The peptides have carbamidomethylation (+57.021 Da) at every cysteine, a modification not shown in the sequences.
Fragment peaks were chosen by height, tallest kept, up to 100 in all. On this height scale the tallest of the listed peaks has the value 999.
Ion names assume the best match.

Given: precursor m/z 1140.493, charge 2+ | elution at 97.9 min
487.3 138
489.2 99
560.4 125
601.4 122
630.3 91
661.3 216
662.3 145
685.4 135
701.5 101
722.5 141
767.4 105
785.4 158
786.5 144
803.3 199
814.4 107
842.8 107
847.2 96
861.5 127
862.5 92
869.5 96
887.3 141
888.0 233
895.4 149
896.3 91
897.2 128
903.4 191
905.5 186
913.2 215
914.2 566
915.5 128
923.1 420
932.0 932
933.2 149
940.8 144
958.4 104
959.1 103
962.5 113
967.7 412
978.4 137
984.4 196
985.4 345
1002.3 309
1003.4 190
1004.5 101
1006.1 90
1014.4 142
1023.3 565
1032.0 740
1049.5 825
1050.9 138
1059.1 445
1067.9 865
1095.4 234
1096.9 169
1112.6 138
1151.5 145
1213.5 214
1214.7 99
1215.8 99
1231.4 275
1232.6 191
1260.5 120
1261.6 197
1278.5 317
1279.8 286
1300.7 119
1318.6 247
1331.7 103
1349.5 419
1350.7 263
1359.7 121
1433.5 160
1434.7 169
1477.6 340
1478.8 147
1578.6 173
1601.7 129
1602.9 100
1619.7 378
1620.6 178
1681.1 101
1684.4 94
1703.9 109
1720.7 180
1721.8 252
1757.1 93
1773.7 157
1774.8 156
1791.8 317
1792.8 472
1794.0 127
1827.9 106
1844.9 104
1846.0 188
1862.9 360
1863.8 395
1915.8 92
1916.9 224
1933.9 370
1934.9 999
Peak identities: 487.3 -> b5; 489.2 -> y5; 560.4 -> y6; 601.4 -> b6; 661.3 -> y7; 785.4 -> b8-H2O; 803.3 -> b8; 847.2 -> y8; 903.4 -> a10; 913.2 -> b10-H2O; 962.5 -> y9; 984.4 -> b11-H2O; 985.4 -> b11-NH3; 1002.3 -> b11; 1003.4 -> b11 M+1; 1049.5 -> y10; 1112.6 -> b12-H2O; 1213.5 -> b13-H2O; 1214.7 -> b13-H2O M+1; 1231.4 -> b13; 1260.5 -> y12-H2O; 1261.6 -> y12-NH3; 1278.5 -> y12; 1318.6 -> b14; 1349.5 -> y13; 1350.7 -> y13 M+1; 1433.5 -> b15; 1434.7 -> b15 M+1; 1477.6 -> y15; 1478.8 -> y15 M+1; 1578.6 -> y16; 1601.7 -> b16-H2O; 1602.9 -> b16-H2O M+1; 1619.7 -> b16; 1620.6 -> b16 M+1; 1720.7 -> b17; 1773.7 -> b18-H2O; 1774.8 -> b18-H2O M+1; 1791.8 -> b18; 1844.9 -> b19-H2O; 1862.9 -> b19; 1863.8 -> b19 M+1; 1915.8 -> b20-H2O; 1916.9 -> b20-NH3; 1933.9 -> b20
Match: GAGDWNTTGAAQTSDWTAAAEAQ
Posterior probability: 0.99
Mods: none; Elemental formula: C95H138N28O38; Share of listed intensity explained: 44%; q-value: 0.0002; Protein: Small ribosomal subunit protein uS2A (rps001, Q9Y7L8); Residues whose order the peaks leave open: G1-W5, G9-A10, Q12-T13, E21-Q23

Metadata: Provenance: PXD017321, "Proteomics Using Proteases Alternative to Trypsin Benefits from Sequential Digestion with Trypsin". Origin (species): Schizosaccharomyces pombe OY26. Sample details: strain: oy26; material: whole cell lysate; extract: in-gel digest with GluC. The proteins had been digested by Glu-C. Note that the data were acquired on LTQ Orbitrap Elite with CID fragmentation. Low-resolution MS/MS; allow 0.5 m/z on fragment masses.